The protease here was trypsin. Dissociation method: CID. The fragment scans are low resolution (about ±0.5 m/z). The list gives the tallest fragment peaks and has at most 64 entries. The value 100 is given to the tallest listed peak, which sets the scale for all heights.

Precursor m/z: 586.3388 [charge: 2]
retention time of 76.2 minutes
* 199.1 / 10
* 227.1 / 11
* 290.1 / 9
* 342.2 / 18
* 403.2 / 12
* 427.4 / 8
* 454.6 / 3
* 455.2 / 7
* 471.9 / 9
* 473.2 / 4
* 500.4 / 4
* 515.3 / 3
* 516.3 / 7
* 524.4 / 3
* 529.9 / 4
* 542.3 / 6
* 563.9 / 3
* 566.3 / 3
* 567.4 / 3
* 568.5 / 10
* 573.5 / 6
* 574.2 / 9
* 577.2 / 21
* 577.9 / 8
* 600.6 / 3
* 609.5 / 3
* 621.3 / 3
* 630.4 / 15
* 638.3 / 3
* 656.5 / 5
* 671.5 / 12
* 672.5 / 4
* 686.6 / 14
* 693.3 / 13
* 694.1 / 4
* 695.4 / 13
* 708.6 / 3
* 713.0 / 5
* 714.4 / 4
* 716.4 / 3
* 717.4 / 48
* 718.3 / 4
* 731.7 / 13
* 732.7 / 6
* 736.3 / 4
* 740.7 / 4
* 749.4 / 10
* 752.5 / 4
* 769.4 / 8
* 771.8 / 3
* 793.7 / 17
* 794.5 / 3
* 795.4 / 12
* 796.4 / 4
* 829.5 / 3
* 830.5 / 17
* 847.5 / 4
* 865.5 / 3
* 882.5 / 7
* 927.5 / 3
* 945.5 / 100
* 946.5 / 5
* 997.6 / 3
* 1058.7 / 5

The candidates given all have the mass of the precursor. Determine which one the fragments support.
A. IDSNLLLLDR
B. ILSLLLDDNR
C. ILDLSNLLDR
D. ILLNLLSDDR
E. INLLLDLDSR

Option: C; peptide: ILDLSNLLDR.

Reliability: confident
Explained peaks: 199.1: a2, 227.1: b2, 290.1: y2, 342.2: b3, 403.2: y3, 427.4: a4, 455.2: b4, 473.2: y8²⁺, 516.3: y4, 524.4: b5-H2O, 529.9: y9²⁺, 542.3: b5, 577.2: precursor-H2O²⁺, 630.4: y5, 638.3: b6-H2O, 656.5: b6, 717.4: y6, 718.3: y6 M+1, 752.5: b7-NH3, 769.4: b7, 830.5: y7, 865.5: b8-NH3, 882.5: b8, 927.5: y8-H2O, 945.5: y8, 946.5: y8 M+1, 997.6: b9, 1058.7: y9